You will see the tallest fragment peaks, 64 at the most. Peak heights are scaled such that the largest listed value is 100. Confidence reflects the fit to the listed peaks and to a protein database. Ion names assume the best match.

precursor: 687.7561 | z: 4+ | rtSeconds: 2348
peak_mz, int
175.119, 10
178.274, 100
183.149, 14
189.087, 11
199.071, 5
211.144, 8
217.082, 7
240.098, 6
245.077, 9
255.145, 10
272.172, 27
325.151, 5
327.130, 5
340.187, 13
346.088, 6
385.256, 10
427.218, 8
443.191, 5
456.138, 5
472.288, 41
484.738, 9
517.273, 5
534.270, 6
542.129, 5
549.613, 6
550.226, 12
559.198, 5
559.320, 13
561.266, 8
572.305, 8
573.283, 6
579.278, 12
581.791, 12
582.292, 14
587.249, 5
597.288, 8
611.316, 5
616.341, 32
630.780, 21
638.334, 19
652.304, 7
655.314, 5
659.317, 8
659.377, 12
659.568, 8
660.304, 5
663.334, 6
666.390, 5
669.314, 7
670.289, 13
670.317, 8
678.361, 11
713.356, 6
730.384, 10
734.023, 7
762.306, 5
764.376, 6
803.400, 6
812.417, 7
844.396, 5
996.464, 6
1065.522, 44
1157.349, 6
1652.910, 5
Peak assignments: 175.119 [y1], 272.172 [y2], 385.256 [y3], 472.288 [y4], 559.320 [y5], 616.341 [y6], 730.384 [y7], 217.082 [b2], 542.129 [b5], 1157.349 [b11], 255.145 [y2-17], 713.356 [y7-17], 844.396 [y8-17], 199.071 [b2-18], 189.087 [a2], 346.088 [internal DDD]
Rank 1: SEGDEGQADEDEQQDDDMNGSSLPR and an aluminium ion in place of three protons (+23.958 Da), position not fixed by the fragments
How sure: 40%
Measured neutral mass: 2746.995 Da

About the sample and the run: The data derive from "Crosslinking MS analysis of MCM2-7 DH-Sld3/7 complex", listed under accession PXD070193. organism=Saccharomyces cerevisiae. Peptides were produced with trypsin as the protease. The spectra were recorded on Orbitrap Fusion Lumos.